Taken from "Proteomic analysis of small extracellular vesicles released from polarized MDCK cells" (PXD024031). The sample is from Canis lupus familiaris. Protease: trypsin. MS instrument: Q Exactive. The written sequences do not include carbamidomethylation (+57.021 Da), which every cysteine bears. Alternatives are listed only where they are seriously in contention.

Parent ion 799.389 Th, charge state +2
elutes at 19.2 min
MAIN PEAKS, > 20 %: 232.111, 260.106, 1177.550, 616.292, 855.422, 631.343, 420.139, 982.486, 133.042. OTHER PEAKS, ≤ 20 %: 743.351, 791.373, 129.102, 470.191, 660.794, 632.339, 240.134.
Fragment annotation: y1-H2O 129.10 | b2-H2O 240.13 | int(PQED) 470.19 | y5 616.29 | b6 743.35 | y8 855.42 | b9 982.49
Possible sequences:
  KEDLEQPAAPQEDK | 0.60
  something unlisted | 0.40
Neutral mass: 1596.763 Da
Looks chimeric with: CVCPTSTCPGASATK/2 at m/z 798.84, with b2 260.11 | b3 420.14 | y7 631.34 | y8 791.37 | y12 1177.55